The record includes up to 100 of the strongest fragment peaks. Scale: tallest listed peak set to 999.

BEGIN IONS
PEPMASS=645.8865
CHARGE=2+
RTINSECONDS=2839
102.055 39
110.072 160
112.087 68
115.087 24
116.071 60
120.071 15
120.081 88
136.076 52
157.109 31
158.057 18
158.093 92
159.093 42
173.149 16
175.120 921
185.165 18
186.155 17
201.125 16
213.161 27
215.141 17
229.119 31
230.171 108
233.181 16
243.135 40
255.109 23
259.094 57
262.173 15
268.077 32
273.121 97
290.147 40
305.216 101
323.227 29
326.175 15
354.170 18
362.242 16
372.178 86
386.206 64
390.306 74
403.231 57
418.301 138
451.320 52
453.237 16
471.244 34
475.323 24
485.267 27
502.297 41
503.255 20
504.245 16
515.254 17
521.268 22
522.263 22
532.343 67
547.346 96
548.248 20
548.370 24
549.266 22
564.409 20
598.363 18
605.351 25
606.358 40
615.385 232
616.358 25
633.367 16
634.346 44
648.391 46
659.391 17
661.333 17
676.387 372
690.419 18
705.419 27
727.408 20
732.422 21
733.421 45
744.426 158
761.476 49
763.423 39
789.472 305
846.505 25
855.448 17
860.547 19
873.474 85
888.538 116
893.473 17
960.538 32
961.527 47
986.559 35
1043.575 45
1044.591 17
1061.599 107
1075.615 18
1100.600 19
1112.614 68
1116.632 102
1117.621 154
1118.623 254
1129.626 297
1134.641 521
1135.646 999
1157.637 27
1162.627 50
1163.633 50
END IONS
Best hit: [+304.2071]-LEELVLDR, probability 99%
Formula: C51[13C]7H100N12[15N]2O18
Cleavages seen: 7 of 7
Organism: Mus musculus
Neutral mass: 1289.758 Da
Annotated peaks:
* 102.055 = immonium E
* 112.087 = immonium R-NH3
* 157.109 = y1-H2O
* 158.093 = y1-NH3
* 175.120 = y1
* 273.121 = y2-NH3
* 290.147 = y2
* 305.216 = cleaved tag
* 354.170 = internal EEL-H2O
* 372.178 = internal EEL
* 386.206 = y3-NH3
* 390.306 = a1
* 403.231 = y3
* 418.301 = b1
* 471.244 = internal EELV
* 502.297 = y4
* 547.346 = b2
* 598.363 = y5-NH3
* 615.385 = y5
* 648.391 = a3
* 676.387 = b3
* 727.408 = y6-NH3
* 744.426 = y6
* 761.476 = a4
* 789.472 = b4
* 860.547 = a5
* 873.474 = y7
* 888.538 = b5

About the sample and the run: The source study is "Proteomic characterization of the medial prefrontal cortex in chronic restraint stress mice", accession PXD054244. Origin (species): Mus musculus. Peptides were generated by digestion with trypsin. Instrument | Orbitrap Fusion Lumos.